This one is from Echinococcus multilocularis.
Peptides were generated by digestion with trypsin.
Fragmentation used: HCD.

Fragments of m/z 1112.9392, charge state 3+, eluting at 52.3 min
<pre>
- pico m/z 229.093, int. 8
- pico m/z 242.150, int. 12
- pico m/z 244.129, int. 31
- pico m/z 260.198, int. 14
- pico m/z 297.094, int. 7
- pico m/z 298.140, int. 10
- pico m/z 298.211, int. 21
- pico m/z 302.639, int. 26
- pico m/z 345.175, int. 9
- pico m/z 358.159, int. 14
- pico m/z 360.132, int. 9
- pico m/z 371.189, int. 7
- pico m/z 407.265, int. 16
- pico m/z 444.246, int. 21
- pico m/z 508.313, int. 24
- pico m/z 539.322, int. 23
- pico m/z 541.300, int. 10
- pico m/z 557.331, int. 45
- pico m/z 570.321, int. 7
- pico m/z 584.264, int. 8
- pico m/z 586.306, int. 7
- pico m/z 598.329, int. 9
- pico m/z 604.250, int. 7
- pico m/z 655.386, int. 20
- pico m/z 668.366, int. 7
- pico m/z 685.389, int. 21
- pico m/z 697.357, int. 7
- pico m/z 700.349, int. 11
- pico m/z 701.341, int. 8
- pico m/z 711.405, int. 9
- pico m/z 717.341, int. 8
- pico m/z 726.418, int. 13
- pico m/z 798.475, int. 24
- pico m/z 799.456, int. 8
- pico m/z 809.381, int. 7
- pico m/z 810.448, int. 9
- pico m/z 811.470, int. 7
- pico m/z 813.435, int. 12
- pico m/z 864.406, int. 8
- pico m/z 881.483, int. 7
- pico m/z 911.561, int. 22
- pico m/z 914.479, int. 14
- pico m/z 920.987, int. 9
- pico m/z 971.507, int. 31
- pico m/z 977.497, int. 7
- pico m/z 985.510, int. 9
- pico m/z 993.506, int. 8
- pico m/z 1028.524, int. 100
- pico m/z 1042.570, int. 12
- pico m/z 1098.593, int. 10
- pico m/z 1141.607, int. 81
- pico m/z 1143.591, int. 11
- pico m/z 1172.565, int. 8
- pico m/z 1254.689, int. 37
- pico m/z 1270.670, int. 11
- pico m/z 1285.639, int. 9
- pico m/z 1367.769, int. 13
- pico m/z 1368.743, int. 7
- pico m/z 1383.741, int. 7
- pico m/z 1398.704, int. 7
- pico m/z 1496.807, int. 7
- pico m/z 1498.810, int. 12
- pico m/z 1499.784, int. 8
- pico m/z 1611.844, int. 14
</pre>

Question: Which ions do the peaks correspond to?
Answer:
* 260.198 = y2
* 407.265 = y3
* 508.313 = y4
* 655.386 = y5
* 726.418 = y6
* 914.479 = y8
* 971.507 = y9
* 1028.524 = y10
* 1141.607 = y11
* 1254.689 = y12
* 1367.769 = y13
* 1496.807 = y14
* 1611.844 = y15
* 444.246 = b4
* 557.331 = b5
* 685.389 = b6
* 798.475 = b7
* 911.561 = b8
* 570.321 = b10++
* 1270.670 = b11
* 1383.741 = b12
* 1498.810 = b13
* 920.987 = b16++
* 985.510 = b17++
* 1098.593 = b19++
* 298.140 = b3-H2O
* 539.322 = b5-H2O
* 668.366 = b6-NH3
* 229.093 = NN internal
* 242.150 = IQ internal
* 244.129 = DK internal
* 345.175 = TDK internal
* 358.159 = DEL internal
* 360.132 = NNM internal

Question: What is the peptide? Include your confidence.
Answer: VTDKIQLINNMLDKVDELIIGGGMAFTFLK - 0.99

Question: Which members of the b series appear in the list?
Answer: b4, b5, b6, b7, b8, b10, b11, b12, b13, b16, b17 and b19.

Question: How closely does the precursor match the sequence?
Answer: The error is +2.5 ppm relative to the theoretical m/z of 1112.9364.